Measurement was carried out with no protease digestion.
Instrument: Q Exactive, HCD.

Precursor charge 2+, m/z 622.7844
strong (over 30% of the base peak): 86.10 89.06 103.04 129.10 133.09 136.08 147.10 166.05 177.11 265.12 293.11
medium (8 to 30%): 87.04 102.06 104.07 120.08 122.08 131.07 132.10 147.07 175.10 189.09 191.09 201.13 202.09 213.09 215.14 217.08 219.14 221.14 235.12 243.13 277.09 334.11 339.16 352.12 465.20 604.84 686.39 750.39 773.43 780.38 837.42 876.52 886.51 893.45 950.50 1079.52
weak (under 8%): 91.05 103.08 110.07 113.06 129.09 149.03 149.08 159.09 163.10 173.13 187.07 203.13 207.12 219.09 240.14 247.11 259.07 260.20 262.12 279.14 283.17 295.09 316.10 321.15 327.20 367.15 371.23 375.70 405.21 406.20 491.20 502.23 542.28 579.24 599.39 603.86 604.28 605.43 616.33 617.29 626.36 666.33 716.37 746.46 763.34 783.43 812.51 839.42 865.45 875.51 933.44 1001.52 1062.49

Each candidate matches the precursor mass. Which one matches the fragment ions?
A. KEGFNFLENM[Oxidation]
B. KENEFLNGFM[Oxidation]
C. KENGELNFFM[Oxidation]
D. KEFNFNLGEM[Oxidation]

Choose D, KEFNFNLGEM[Oxidation]. Compare the matched b and y ions: 2 for A, 2 for B, 2 for C and 10 for D.

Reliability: confident
Ion assignments:
- 166.05: y1
- 295.09: y2
- 352.12: y3
- 465.20: y4
- 579.24: y5
- 405.21: b3
- 666.33: b5
- 780.38: b6
- 893.45: b7
- 1079.52: b9
- 277.09: y2-H2O
- 334.11: y3-H2O
- 240.14: b2-H2O
- 502.23: b4-NH3
- 763.34: b6-NH3
- 933.44: b8-NH3
- 1062.49: b9-NH3
- 865.45: a7
- 86.10: L/I immonium
- 102.06: E immonium
- 120.08: F immonium